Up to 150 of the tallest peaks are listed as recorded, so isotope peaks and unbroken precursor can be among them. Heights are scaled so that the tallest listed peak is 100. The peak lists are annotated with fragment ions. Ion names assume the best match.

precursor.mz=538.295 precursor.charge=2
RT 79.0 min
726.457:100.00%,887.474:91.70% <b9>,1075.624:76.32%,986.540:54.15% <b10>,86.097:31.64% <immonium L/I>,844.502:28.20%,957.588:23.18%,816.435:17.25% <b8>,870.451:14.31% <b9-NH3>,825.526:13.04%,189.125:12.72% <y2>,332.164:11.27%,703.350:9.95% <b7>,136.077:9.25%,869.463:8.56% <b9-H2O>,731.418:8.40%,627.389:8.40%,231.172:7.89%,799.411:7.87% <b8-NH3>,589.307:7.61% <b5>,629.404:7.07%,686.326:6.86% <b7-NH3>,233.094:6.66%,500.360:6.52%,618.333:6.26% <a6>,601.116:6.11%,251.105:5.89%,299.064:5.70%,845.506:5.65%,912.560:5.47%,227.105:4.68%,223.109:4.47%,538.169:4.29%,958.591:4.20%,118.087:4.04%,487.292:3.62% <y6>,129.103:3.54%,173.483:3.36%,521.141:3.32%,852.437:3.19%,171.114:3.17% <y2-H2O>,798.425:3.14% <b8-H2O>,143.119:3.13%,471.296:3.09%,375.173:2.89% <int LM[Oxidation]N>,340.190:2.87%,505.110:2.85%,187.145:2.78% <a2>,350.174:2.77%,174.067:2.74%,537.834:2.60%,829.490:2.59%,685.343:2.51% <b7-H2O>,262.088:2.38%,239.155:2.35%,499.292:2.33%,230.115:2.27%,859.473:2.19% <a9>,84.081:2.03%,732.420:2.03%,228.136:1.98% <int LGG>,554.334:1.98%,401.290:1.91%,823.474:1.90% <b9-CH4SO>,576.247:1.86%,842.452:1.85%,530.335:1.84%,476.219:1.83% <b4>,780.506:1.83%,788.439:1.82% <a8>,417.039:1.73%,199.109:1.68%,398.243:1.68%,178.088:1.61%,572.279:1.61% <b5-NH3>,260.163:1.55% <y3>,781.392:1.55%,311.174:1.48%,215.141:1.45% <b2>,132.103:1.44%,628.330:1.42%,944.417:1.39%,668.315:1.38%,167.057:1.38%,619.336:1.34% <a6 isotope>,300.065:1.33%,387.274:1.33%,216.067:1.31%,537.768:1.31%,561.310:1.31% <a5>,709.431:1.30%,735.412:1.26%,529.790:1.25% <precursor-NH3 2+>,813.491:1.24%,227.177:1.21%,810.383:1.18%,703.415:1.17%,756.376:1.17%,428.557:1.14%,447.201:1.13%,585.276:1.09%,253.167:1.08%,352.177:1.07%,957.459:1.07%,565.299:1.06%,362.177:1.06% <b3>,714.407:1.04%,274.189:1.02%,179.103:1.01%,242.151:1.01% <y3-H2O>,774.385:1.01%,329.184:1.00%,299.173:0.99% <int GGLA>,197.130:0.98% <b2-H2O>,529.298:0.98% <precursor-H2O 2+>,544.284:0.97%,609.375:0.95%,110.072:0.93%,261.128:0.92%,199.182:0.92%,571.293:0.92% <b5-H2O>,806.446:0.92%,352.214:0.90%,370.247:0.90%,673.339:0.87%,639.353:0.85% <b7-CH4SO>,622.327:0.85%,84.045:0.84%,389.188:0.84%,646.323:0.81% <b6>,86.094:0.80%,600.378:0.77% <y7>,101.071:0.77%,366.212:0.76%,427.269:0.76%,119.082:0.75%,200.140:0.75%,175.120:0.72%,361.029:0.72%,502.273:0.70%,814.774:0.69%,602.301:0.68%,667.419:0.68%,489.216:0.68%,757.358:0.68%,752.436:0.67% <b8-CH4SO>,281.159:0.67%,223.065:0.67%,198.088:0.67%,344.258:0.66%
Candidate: TLM[Oxidation]NLGGLAVA
Confidence: very high, 99%
Modifications: oxidation on M3 | Monoisotopic mass: 1074.5743 Da | Source protein: Transgelin-2 (TAGLN2, P37802) | Protein positions: 128-138 | Observed mass: 1074.575 Da | Order taken from the database: T1-L2
Further peaks fit a co-eluting peptide: YSVPEILRV (2+), giving y1 118.087 | b2 251.105 | y2 274.189 | b3 350.174 | y3 387.274 | y4 500.360 | y5 629.404 | y6 726.457 | y7 825.526 | y8 912.560

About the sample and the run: Organism(s): Homo sapiens. Recorded for this sample: run type: fraction series; strain: SK-N-MC expressing HLA-A*02:01; material: cells; health: Ewing sarcoma; treatment: untreated; extract: HLA class I peptides (bb7.2 immunoprecipitation); fraction: 10. Sample preparation did not include digestion with a protease. The instrument used was Orbitrap Fusion.